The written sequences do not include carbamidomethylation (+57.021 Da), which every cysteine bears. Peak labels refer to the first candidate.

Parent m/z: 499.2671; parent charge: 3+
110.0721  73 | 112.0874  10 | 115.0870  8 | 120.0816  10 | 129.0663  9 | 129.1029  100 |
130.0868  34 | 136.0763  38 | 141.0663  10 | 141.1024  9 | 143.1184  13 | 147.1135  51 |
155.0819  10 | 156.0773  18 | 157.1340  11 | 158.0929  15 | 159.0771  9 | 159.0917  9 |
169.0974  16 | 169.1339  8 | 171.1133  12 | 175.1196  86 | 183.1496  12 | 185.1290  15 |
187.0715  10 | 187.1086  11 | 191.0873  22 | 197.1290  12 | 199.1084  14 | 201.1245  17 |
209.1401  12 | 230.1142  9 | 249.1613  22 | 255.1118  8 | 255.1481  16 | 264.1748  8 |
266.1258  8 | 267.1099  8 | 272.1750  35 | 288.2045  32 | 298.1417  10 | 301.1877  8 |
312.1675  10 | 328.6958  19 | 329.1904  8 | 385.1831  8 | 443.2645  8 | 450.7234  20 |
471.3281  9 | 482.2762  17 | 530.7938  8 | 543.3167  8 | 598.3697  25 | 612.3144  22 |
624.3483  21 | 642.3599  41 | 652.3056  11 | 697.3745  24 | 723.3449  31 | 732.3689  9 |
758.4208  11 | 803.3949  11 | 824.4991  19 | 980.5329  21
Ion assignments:
156.0773  y1
385.1831  y3
612.3144  y6
443.2645  b4
266.1258  y2-H2O
267.1099  y2-NH3
298.1417  y6-NH3 2+
980.5329  b11-H2O
110.0721  immonium H
Best match: KTNVIAGEAGGITQH - moderate

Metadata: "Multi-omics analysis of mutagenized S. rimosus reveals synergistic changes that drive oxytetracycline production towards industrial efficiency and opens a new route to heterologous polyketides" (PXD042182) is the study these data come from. The biological material was derived from Streptomyces rimosus subsp. rimosus. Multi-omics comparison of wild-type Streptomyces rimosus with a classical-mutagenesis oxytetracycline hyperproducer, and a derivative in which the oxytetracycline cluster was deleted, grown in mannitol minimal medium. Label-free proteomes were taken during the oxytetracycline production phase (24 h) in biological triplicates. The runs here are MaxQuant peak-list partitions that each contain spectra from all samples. Conditions of this sample: material: cells. Proteins were digested with trypsin. Mass spectrometer: Q Exactive HF. Where isotope peaks gave a fragment's charge, it was converted to its singly charged m/z.